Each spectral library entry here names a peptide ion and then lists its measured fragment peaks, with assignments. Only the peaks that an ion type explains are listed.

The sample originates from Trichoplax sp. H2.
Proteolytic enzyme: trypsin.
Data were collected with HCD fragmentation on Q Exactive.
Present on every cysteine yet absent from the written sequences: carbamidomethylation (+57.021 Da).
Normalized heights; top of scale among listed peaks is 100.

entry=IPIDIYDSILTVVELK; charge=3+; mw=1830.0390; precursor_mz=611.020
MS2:
129.1013 | 50% y1-H2O
130.0853 | 11% y1-NH3
136.0748 | 20% imm. Y
147.1119 | 18% y1
173.1278 | 35% int(SI-CO)
183.1484 | 19% a2
187.1435 | 20% int(LT-CO)
201.1225 | 54% int(SI)
215.1374 | 14% int(LT)
229.1156 | 13% int(ID)
260.1946 | 20% y2
326.1699 | 24% int(PID)
371.2265 | 41% y3-H2O
389.2372 | 17% y3
429.2305 | 11% int(DSIL)
439.2529 | 23% b4
488.3062 | 56% y4
552.3351 | 23% b5
587.3705 | 17% y5
688.4223 | 100% y6
801.4963 | 45% y7
830.4160 | 12% b7
899.4382 | 43% b8-H2O
917.4561 | 16% b8
END
ID confidence: very high, 98%

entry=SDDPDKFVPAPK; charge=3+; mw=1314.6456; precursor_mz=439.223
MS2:
120.0810 | 32% imm. F
129.1024 | 41% y1-H2O
130.0870 | 2% y1-NH3
141.1023 | 7% int(PA-CO)
147.1128 | 16% y1
169.0972 | 10% int(PA)
175.0717 | 15% a2
185.0923 | 3% int(DP-CO)
197.1273 | 2% int(VP)
203.0666 | 22% b2
206.6316 | 22% y4++
213.0862 | 11% int(DP)
226.1553 | 15% y2-H2O
244.1657 | 100% y2
247.1431 | 2% int(FV)
315.2031 | 6% y3
318.0945 | 7% b3
328.1143 | 2% int(DDP)
341.1829 | 14% int(PDK)
394.2455 | 2% y4-H2O
412.2553 | 37% y4
488.2518 | 13% int(PDKF)
499.7894 | 16% y9++
511.3249 | 4% y5
658.2659 | 2% b6
787.3271 | 7% b7-H2O
805.3391 | 14% b7
END
ID confidence: very high, 99%

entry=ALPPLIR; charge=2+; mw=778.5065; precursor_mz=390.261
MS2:
70.0658 | 44% imm. P
86.0969 | 100% imm. L/I
157.1332 | 22% a2
175.1187 | 14% y1
185.1280 | 3% b2
249.6732 | 7% y4++
288.2013 | 1% y2
298.1993 | 33% y5++
401.2866 | 1% y3
498.3403 | 18% y4
595.3907 | 4% y5
END
ID confidence: very high, 99%

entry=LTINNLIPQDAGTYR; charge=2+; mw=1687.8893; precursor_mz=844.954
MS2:
136.0750 | 9% imm. Y
175.1184 | 9% y1
187.1435 | 4% a2
197.1278 | 2% b2-H2O
215.1392 | 8% b2
228.1336 | 7% int(IN)
229.0927 | 7% int(NN)
342.1760 | 12% int(INN)
455.2578 | 7% int(INNL)
538.2983 | 4% b5-H2O
539.2820 | 17% b5-NH3
556.3041 | 4% b5
567.2919 | 17% y5
651.3802 | 9% b6-H2O
652.3649 | 10% b6-NH3
669.3911 | 3% b6
907.4247 | 100% y8
1020.5068 | 21% y9
1133.6030 | 4% y10
1361.6735 | 2% y12
END
ID confidence: very high, 99%

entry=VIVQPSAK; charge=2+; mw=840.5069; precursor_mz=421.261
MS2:
60.0452 | 2% imm. S
70.0657 | 11% imm. P
72.0814 | 76% imm. V
84.0451 | 6% imm. Q-NH3
84.0812 | 14% imm. K-NH3
86.0968 | 100% imm. L/I
101.0711 | 5% imm. Q
129.1022 | 20% y1-H2O
130.0859 | 4% y1-NH3
147.1127 | 7% y1
185.1646 | 96% a2
200.1394 | 1% y2-H2O
213.1592 | 29% b2
218.1488 | 3% y2
228.1337 | 9% int(VQ)
238.1186 | 2% int(PSA-H2O)
256.1281 | 3% int(PSA)
305.1823 | 1% y3
384.2231 | 6% y4-H2O
402.2339 | 53% y4
512.2841 | 3% y5-H2O
513.2635 | 6% y5-NH3
530.2953 | 1% y5
629.3600 | 12% y6
END
ID confidence: very high, 99%